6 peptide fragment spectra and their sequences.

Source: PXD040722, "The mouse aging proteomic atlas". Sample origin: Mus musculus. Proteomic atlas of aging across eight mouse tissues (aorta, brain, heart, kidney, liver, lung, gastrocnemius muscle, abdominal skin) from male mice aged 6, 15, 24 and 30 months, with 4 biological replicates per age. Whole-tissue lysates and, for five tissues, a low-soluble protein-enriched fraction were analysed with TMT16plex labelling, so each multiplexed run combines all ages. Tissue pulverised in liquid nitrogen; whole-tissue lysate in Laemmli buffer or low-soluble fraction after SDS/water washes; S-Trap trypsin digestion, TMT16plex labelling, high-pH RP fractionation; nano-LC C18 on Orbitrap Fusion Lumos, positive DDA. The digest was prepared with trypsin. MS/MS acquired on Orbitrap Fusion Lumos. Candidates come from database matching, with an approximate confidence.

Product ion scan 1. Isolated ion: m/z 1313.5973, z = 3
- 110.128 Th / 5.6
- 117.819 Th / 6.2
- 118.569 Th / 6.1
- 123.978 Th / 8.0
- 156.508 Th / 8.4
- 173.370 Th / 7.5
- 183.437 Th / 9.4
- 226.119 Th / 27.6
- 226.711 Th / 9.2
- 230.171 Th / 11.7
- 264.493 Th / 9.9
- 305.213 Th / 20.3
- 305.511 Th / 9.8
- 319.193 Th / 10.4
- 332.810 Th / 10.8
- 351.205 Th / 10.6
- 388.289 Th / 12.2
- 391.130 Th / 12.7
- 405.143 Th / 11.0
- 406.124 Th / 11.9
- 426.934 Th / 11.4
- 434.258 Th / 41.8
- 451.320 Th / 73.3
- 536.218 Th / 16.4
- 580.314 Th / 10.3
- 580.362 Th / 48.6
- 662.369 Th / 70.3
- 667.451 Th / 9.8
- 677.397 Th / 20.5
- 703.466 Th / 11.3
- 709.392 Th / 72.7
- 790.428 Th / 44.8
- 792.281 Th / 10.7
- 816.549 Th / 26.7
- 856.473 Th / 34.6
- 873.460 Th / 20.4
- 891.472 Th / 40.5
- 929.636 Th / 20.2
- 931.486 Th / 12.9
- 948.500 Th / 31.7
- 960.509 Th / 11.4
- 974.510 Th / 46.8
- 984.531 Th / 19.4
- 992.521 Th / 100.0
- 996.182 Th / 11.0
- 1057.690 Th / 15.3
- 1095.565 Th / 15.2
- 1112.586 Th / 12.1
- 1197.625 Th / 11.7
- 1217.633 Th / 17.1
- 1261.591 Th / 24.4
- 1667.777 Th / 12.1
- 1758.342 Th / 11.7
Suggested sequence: [+304.2071]-ELDQTTPQYM[+15.9949]ENM[+15.9949]EQVFEQC[+45.9877]QQFEEK[+304.2071]
Chance of being right: 0.90
Fragment matches: 226.119 (internal PQ), 305.213 (tag ion), 391.130 (internal M[+15.9949]EN), 405.143 (internal M[+15.9949]EQ), 406.124 (internal QC[+45.9877]Q), 434.258 (b1), 451.320 (y1), 536.218 (internal PQYM[+15.9949]), 580.362 (y2), 662.369 (b3), 790.428 (b4), 856.473 (y4), 873.460 (b5-18), 891.472 (b5), 974.510 (b6-18), 984.531 (y5), 992.521 (b6), 1095.565 (y6-17), 1112.586 (y6), 1217.633 (b8), 1261.591 (y7)

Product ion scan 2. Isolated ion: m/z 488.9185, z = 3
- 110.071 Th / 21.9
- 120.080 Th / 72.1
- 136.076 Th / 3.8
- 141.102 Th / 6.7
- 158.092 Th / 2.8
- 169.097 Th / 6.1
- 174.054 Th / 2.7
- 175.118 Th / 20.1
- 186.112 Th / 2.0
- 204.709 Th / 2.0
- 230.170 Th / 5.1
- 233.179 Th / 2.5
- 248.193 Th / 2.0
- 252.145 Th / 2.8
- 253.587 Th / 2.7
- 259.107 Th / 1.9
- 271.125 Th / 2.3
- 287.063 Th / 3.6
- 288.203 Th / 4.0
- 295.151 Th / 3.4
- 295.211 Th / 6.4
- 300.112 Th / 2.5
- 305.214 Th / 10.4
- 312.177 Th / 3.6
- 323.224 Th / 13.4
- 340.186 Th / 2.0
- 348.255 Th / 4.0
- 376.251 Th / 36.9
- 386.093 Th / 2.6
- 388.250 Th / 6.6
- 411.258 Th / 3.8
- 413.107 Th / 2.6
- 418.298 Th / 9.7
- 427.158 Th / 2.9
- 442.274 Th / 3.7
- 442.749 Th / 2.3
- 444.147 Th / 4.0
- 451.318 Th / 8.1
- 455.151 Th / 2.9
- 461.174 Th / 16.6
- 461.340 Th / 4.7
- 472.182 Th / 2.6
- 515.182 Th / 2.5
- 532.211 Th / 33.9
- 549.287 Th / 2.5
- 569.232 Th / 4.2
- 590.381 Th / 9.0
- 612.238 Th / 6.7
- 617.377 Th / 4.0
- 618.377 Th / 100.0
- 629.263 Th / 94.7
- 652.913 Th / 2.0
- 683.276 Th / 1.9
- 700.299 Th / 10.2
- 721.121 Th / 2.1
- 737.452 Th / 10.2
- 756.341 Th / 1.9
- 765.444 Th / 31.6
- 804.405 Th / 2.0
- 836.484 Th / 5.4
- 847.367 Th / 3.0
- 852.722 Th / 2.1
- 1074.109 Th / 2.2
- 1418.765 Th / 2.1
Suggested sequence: [+304.2071]-ALEFAPAC[+45.9877]HR
Chance of being right: 0.90
Fragment matches: 110.071 (Imm-H), 120.080 (Imm-F), 141.102 (internal AP-28), 158.092 (y1-17), 169.097 (internal AP), 175.118 (y1), 287.063 (internal C[+45.9877]H), 295.151 (y2-17), 305.214 (tag ion), 312.177 (y2), 348.255 (a1), 376.251 (b1), 444.147 (y3-17), 455.151 (internal PAC[+45.9877]H), 461.174 (y3), 461.340 (a2), 515.182 (y4-17), 532.211 (y4), 590.381 (a3), 612.238 (y5-17), 618.377 (b3), 629.263 (y5), 683.276 (y6-17), 700.299 (y6), 737.452 (a4), 765.444 (b4), 836.484 (b5), 847.367 (y7)

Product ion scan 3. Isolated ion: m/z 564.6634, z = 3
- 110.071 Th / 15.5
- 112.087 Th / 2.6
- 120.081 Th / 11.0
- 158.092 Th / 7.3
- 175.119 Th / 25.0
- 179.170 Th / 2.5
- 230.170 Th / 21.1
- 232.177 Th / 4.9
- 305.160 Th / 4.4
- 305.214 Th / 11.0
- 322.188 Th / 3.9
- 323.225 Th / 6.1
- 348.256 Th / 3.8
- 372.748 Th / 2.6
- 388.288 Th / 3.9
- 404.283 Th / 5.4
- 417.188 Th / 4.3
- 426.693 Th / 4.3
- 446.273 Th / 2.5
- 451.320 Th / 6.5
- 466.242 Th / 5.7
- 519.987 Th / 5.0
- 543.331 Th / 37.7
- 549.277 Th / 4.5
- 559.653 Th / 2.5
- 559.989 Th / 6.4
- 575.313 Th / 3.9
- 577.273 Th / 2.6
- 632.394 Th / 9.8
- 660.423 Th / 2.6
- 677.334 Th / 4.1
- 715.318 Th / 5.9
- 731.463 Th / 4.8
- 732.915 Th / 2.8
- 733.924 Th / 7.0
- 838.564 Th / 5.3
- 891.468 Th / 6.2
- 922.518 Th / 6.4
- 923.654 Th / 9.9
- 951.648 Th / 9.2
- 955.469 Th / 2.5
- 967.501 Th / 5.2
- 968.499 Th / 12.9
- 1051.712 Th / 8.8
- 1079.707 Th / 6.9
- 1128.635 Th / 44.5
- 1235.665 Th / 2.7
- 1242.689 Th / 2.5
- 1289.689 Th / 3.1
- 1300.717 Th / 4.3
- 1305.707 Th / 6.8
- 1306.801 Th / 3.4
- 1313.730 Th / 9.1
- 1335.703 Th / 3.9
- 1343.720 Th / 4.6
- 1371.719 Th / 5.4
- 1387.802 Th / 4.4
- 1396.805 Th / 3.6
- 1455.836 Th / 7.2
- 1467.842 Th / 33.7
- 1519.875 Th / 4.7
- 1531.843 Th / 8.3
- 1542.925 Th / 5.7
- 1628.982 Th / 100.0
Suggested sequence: [TMTpro]-K[TMTpro]TIQM[Oxidation]GSFR
Chance of being right: 0.99
Fragment matches: 112.087 (Imm-R-17), 120.081 (Imm-F), 158.092 (y1-17), 175.119 (y1), 305.160 (y2-17), 305.214 (tag ion), 322.188 (y2), 466.242 (y4), 543.331 (parent-64^3), 549.277 (y5-64), 677.334 (y6-64), 838.564 (b2), 891.468 (y8-64), 923.654 (a3), 951.648 (b3), 955.469 (y8), 1051.712 (a4), 1079.707 (b4), 1306.801 (b7-64)

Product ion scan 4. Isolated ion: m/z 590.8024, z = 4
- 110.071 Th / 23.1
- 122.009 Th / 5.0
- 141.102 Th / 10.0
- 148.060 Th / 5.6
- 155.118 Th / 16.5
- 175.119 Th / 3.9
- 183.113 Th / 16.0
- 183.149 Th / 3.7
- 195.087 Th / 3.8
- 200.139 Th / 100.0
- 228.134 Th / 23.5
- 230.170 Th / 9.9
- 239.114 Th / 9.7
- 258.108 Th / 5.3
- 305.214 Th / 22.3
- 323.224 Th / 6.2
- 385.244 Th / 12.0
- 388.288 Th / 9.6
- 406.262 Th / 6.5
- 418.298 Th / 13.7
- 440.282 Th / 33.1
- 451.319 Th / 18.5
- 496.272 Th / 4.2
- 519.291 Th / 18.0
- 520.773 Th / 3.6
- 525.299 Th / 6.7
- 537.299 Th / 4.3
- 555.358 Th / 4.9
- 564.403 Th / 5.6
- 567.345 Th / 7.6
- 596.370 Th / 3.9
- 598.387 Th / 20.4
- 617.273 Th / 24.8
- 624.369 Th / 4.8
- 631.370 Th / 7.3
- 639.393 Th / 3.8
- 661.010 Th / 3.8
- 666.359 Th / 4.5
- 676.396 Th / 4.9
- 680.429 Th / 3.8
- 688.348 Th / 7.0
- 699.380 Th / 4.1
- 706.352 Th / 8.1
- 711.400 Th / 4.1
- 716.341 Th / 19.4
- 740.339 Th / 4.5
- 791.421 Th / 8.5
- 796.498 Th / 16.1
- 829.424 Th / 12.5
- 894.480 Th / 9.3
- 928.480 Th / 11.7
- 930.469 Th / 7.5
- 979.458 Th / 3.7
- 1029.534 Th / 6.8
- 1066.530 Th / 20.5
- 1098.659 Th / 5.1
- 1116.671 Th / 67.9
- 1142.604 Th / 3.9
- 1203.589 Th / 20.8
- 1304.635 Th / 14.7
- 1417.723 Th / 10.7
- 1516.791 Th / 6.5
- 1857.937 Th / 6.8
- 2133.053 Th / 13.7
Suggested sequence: [+304.2071]-NIC[+45.9877]YVITHGDAK[+304.2071]DQE
Chance of being right: 0.90
Fragment matches: 110.071 (Imm-H), 148.060 (y1), 258.108 (y2-18), 305.214 (tag ion), 894.480 (y5), 1066.530 (y7), 1203.589 (y8), 1304.635 (y9), 1417.723 (y10), 1516.791 (y11)

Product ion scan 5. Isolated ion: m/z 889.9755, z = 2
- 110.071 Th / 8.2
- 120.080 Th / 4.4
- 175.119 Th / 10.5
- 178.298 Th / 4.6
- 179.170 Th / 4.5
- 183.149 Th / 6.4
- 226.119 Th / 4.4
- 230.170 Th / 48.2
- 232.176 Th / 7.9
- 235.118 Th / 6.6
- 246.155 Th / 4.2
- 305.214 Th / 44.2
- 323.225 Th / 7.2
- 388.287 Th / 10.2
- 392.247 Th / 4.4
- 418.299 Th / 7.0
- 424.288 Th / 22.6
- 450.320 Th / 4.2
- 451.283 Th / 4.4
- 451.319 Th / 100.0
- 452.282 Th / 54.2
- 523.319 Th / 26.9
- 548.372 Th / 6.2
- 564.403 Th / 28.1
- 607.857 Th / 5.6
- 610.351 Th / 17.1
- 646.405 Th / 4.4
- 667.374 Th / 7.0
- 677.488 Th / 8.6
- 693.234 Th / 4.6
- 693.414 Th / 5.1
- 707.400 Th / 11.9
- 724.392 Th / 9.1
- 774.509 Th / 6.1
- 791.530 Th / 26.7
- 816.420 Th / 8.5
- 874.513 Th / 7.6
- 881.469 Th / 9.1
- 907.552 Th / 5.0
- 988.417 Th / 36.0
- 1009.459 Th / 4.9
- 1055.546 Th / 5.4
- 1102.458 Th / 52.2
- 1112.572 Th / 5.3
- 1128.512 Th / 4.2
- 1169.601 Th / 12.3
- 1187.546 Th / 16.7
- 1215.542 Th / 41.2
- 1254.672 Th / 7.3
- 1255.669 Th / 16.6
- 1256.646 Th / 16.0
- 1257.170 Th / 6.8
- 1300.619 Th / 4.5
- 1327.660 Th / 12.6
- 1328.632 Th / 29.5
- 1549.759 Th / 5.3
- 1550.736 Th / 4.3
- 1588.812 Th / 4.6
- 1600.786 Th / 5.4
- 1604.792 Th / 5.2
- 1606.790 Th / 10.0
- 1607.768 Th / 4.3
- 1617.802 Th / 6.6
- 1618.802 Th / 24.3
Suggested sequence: [+304.2071]-FASGGC[+45.9877]DNLIK[+304.2071]
Chance of being right: 0.90
Fragment matches: 120.080 (Imm-F), 305.214 (tag ion), 424.288 (a1), 451.319 (y1), 452.282 (b1), 523.319 (b2), 564.403 (y2), 610.351 (b3), 667.374 (b4), 677.488 (y3), 724.392 (b5), 774.509 (y4-17), 791.530 (y4), 881.469 (parent-17^2), 988.417 (b7), 1055.546 (y6), 1102.458 (b8), 1112.572 (y7), 1169.601 (y8), 1187.546 (a9), 1215.542 (b9), 1327.660 (y10), 1328.632 (b10)

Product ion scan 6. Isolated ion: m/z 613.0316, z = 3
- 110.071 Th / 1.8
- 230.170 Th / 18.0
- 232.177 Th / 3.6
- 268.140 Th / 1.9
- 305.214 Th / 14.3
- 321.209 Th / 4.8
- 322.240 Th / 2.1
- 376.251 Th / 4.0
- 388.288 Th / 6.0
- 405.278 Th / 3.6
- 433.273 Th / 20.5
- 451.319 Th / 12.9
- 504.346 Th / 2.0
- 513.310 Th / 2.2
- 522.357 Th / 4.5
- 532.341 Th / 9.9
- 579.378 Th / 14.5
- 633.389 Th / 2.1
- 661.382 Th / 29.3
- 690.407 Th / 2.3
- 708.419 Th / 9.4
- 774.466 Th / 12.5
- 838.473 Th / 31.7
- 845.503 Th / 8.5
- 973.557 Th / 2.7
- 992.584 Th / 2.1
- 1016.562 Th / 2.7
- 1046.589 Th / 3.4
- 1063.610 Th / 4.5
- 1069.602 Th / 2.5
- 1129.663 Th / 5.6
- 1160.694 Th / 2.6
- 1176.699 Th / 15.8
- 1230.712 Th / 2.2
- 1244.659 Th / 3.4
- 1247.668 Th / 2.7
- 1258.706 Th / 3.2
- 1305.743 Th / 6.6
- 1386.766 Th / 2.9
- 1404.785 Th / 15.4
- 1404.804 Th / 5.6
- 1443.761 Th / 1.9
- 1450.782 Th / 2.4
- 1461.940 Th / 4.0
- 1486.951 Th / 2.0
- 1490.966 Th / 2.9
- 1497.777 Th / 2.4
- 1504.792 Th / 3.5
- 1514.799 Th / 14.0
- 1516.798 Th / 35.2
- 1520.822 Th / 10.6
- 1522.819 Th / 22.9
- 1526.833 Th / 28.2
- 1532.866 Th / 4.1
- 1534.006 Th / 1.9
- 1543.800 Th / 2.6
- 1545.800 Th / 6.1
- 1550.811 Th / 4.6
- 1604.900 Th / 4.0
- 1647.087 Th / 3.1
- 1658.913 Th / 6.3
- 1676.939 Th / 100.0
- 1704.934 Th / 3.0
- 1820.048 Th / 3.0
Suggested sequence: [TMTpro]-QVEIAQREGAK[TMTpro]
Chance of being right: 0.99
Fragment matches: 305.214 (tag ion), 405.278 (a1), 433.273 (b1), 451.319 (y1), 504.346 (a2), 522.357 (y2), 532.341 (b2), 579.378 (y3), 633.389 (a3), 661.382 (b3), 690.407 (y4-18), 708.419 (y4), 774.466 (b4), 845.503 (b5), 973.557 (b6), 992.584 (y6), 1046.589 (y7-17), 1063.610 (y7), 1129.663 (b7), 1176.699 (y8), 1230.712 (a8), 1258.706 (b8), 1305.743 (y9), 1386.766 (b10), 1404.804 (y10)